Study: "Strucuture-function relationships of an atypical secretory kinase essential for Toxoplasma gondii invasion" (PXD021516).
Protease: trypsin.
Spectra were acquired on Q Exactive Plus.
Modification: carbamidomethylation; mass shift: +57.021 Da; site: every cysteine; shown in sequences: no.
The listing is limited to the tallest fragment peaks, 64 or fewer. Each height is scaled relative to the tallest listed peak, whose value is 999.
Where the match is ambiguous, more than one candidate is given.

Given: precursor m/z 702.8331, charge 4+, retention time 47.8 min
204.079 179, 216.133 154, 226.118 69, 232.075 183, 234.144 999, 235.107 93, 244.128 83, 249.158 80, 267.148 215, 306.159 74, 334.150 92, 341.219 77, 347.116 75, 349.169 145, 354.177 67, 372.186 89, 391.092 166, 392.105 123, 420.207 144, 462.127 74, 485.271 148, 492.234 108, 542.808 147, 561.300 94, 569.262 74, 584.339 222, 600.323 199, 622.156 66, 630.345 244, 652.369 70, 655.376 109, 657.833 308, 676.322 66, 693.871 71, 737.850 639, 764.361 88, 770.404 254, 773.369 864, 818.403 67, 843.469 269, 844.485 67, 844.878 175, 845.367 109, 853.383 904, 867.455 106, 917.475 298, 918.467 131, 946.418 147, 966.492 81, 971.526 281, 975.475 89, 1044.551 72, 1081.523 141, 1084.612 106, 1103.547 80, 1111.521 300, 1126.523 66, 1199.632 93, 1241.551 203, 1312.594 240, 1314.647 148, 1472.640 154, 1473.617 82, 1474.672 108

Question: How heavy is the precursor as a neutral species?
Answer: Taking the proton mass 1.00728 off the m/z and then multiplying by 4 gives 2807.303 Da.

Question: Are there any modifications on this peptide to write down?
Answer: No modifications to list.

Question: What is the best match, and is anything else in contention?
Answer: {"DKQLVADFWCACDDIQGRPIADSK": "99%"}

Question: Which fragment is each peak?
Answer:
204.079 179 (int. CA-CO), 216.133 154 (a2), 226.118 69 (b2-H2O), 232.075 183 (int. CA), 234.144 999 (y2), 235.107 93 (?), 244.128 83 (b2), 249.158 80 (?), 267.148 215 (y5^2), 306.159 74 (?), 334.150 92 (?), 341.219 77 (int. QLV), 347.116 75 (int. WC), 349.169 145 (y3), 354.177 67 (b3-H2O), 372.186 89 (b3), 391.092 166 (int. CDD), 392.105 123 (int. CAC), 420.207 144 (y4), 462.127 74 (int. ACDD), 485.271 148 (b4), 492.234 108 (y13^3), 542.808 147 (y10^2), 561.300 94 (?), 569.262 74 (y15^3), 584.339 222 (b5), 600.323 199 (y11^2), 622.156 66 (?), 630.345 244 (y6), 652.369 70 (?), 655.376 109 (b6), 657.833 308 (y12^2), 676.322 66 (?), 693.871 71 (?), 737.850 639 (y13^2), 764.361 88 (y14-H2O^2), 770.404 254 (b7), 773.369 864 (y14^2), 818.403 67 (?), 843.469 269 (y8), 844.485 67 (?), 844.878 175 (y15-NH3^2), 845.367 109 (?), 853.383 904 (y15^2), 867.455 106 (?), 917.475 298 (b8), 918.467 131 (?), 946.418 147 (y16^2), 966.492 81 (?), 971.526 281 (y9), 975.475 89 (?), 1044.551 72 (?), 1081.523 141 (?), 1084.612 106 (y10), 1103.547 80 (b9), 1111.521 300 (?), 1126.523 66 (?), 1199.632 93 (y11), 1241.551 203 (?), 1312.594 240 (?), 1314.647 148 (y12), 1472.640 154 (?), 1473.617 82 (?), 1474.672 108 (y13)

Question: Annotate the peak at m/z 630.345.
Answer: You are looking at y6 at m/z 630.345, which corresponds to the last 6 residues (PIADSK), charge 1+.

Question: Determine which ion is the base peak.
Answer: m/z 234.144, ion y2, the last 2 residues (SK), charge 1+.